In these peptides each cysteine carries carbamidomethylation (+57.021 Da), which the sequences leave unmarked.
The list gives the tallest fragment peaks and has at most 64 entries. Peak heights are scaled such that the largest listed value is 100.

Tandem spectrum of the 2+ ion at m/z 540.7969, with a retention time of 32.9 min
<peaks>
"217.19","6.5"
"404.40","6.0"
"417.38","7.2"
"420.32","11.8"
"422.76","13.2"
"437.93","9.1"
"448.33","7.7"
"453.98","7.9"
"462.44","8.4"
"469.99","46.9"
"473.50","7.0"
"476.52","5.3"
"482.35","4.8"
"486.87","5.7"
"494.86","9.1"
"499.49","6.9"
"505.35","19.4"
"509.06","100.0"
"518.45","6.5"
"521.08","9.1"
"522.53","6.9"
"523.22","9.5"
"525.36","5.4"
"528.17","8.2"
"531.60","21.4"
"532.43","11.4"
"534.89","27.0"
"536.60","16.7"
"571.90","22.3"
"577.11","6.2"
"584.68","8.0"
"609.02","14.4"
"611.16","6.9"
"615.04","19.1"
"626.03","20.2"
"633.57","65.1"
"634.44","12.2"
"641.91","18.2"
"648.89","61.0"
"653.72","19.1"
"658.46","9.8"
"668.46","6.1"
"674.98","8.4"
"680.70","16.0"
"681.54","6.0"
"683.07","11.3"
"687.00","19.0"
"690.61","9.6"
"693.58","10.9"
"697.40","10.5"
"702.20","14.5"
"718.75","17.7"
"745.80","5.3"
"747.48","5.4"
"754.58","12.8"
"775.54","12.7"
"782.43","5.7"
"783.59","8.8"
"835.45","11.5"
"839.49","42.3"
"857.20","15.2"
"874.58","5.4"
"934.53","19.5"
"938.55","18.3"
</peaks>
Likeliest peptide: AAVGNKM[+15.9949]FVK - 99%
PTMs: oxidation on M7 | Mass error: -0.5 ppm | Share of listed intensity explained: 19% | Source protein: Calcium-transporting ATPase (ATP2A1, A0ABM5GSL3) | Position in protein: 506-515 | Observed mass: 1079.579 Da
Fragment assignments:
ion	m/z
y5	668.46
y6	782.43
y7	839.49
y7 2+	420.32
y8	938.55
y8 2+	469.99
y9 2+	505.35
b8	835.45
b9	934.53
y4-NH3 or b6-H2O	523.22

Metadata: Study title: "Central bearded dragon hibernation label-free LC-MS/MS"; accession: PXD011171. The sample originates from Pogona vitticeps. The study profiles transcriptome and proteome changes across the hibernation season in a reptile, the central bearded dragon. Brain, heart and skeletal muscle were taken from three male animals per time point; proteomics compared late hibernation with 2 months post-arousal using label-free quantification. The proteins had been digested by trypsin. For these measurements the instrument was Orbitrap Fusion Lumos. MS2 resolution: low (0.5 m/z tolerance).